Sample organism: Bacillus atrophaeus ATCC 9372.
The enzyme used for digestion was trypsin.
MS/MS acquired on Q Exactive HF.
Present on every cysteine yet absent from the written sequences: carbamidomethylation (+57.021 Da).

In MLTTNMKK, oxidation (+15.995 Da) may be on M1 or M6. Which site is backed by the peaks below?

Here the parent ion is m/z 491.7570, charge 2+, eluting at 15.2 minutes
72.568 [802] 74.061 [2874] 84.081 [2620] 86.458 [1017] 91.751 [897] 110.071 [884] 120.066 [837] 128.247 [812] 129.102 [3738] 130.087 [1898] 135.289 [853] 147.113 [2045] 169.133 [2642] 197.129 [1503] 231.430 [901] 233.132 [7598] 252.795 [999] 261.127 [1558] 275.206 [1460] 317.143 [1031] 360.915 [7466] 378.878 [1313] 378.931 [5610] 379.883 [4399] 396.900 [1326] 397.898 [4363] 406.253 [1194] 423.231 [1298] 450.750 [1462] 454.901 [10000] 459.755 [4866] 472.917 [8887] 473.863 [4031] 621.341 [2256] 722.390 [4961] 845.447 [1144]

The modification lies on M1, hence M(ox)LTTNMKK. Take b2 at 261.127, y5 at 621.341 and y6 at 722.390: this evidence fits M1 and not M6.

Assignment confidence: high
Interpreted peaks: {"147.11": "y1", "275.21": "y2", "406.25": "y3", "621.34": "y5", "722.39": "y6", "261.13": "b2", "129.10": "y1-H2O", "130.09": "y1-NH3", "197.13": "b2-CH4SO", "233.13": "a2", "459.76": "p-CH4SO++", "74.06": "imm(T)", "84.08": "imm(K-NH3)"}